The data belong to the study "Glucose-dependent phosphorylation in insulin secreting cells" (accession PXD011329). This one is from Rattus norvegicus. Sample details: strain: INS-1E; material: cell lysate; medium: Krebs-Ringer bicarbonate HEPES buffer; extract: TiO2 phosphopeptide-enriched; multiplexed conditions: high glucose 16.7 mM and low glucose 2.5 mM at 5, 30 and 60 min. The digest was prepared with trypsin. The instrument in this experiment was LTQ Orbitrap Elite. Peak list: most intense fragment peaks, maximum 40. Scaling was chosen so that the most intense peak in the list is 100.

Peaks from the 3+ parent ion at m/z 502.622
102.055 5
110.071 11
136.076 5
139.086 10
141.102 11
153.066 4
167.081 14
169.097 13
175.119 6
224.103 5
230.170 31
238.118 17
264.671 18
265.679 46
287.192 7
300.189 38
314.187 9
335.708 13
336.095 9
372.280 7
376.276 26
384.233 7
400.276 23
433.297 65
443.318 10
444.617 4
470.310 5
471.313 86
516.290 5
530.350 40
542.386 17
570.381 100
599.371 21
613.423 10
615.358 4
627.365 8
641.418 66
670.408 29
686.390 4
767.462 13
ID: [TMT6plex]-GLAVAPAS[Phospho]PGK[TMT6plex]
Confidence in the match: 99%
Other contenders: none close
Mods: a TMT 6/10/11-plex tag on the N-terminus, phosphorylation on S8 and a TMT 6/10/11-plex tag on K11
Chemical formula: C59[13C]8H115N14[15N]2O20P
Intensity explained: 84%
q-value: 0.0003
Source protein: NHS like 3 (Nhsl3, A0A8I6B5N9)
Neutral mass: 1504.844 Da
Order not fixed by the main ion series: P6-S8
Explained peaks: 570.381 = b4 | 471.313 = b3 | 641.418 = b5 | 433.297 = y2 | 265.679 = y3 2+ | 530.350 = y3 | 300.189 = y4-H3PO4 2+ | 230.170 = intact tag | 670.408 = y5-H3PO4 | 376.276 = y1 | 400.276 = b2 | 599.371 = y4-H3PO4 | 542.386 = a4 | 335.708 = y5-H3PO4 2+ | 169.097 = int AP | 767.462 = y6-H3PO4 | 141.102 = int AP-CO | 443.318 = a3 | 613.423 = a5 | 336.095 = int PAS[Phospho] | 372.280 = a2 | 384.233 = y6-H3PO4 2+ | 287.192 = b1